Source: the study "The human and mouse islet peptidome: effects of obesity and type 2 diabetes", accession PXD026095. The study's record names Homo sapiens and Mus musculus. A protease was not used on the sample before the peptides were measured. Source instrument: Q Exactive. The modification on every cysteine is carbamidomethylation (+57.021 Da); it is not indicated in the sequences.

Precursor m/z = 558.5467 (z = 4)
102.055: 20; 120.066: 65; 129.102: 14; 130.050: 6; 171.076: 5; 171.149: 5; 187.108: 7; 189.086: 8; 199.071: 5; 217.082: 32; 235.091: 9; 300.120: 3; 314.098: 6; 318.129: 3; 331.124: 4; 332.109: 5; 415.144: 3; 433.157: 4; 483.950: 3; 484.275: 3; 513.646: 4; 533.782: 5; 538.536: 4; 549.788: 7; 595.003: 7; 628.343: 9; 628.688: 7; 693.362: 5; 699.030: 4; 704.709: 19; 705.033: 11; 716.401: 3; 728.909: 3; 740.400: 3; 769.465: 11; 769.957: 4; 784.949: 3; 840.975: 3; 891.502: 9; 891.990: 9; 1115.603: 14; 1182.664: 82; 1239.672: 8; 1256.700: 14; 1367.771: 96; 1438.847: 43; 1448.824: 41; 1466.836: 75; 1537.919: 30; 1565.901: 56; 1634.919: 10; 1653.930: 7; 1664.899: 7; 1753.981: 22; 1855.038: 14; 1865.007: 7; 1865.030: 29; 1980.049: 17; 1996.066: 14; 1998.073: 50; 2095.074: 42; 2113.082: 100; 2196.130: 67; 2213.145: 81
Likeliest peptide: (pyro)-QKTTTRRIVDGKVVSETNDT (confidence 90%)
Mods: cyclisation to pyroglutamate on the N-terminus; Formula: C92H159N29O35; Precursor mass error: +1.1 ppm; Intensity explained: 57%; Bonds covered: 9 of 19; From protein: Keratin, type I cytoskeletal 18 (KRT18, P05783); Protein positions: 406-425; Organism: Homo sapiens; Measured neutral mass: 2230.158 Da; Stretches of unproven order: Q1-D10, S15-E16
Peak assignments: y1 (120.066); y2 (235.091); b10 (1182.664); b11 (1239.672); b12 (1367.771); b13 (1466.836); b14 (1565.901); b16^2 (891.502); b17^3 (628.343); b19^3 (704.709); y1-H2O (102.055); y2-H2O (217.082); y3-H2O (331.124); y3-NH3 (332.109); y4-NH3 (433.157); b13-H2O (1448.824); b15-H2O (1634.919); b17-H2O (1865.030); b18-NH3 (1980.049); b19-NH3 (2095.074); a13 (1438.847); a14 (1537.919); internal VS (187.108); internal SET-H2O (300.120); internal SET (318.129)